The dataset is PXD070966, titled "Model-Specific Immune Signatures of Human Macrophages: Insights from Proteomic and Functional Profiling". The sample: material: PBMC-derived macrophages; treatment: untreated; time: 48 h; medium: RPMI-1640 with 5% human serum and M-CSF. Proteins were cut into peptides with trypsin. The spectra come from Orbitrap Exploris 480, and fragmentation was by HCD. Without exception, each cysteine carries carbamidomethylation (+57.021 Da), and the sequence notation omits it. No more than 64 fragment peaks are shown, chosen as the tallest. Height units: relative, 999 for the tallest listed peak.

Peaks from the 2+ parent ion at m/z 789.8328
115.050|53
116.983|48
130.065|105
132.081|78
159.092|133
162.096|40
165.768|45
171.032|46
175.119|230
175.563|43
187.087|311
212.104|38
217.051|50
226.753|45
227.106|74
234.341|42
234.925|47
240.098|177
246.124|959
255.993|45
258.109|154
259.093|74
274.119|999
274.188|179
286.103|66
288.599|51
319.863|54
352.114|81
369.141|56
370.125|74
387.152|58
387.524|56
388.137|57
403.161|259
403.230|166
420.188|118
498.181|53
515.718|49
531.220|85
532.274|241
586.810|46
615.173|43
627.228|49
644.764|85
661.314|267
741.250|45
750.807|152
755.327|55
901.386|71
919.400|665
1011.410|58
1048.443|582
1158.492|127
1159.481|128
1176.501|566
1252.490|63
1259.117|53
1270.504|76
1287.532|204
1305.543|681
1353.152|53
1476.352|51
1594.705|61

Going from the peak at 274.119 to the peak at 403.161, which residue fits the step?
Difference 129.042, in line with glutamate (E) (residue mass 129.043).

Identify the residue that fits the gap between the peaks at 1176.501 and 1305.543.
Gap 129.042: glutamate (E), residue mass 129.043.

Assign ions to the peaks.
immonium W 159.092
y1 175.119
int EQ-H2O 240.098
a2 246.124
int EQ 258.109
int EE 259.093
b2 274.119
y2 274.188
int EQE-H2O 369.141
int EEE-H2O 370.125
int EQE 387.152
int EEE 388.137
b3 403.161
y3 403.230
y8-H2O^2 515.718
b4 531.220
y4 532.274
y10-NH3^2 644.764
y5 661.314
y7-H2O 901.386
y7 919.400
y8 1048.443
y9-H2O 1158.492
y9-NH3 1159.481
y9 1176.501
y10-H2O 1287.532
y10 1305.543

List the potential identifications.
SWEQEEEEEEVR (99%)

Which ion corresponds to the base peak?
m/z 274.119 is b2: the first 2 residues (SW), charge 1+.

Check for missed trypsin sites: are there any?
Zero.

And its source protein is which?
Apolipoprotein B receptor (APOBR, Q0VD83), residues 175 to 186.

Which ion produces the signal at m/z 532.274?
Ion: y4. m/z: 532.274. Corresponds to the last 4 residues (EEVR), charge 1+.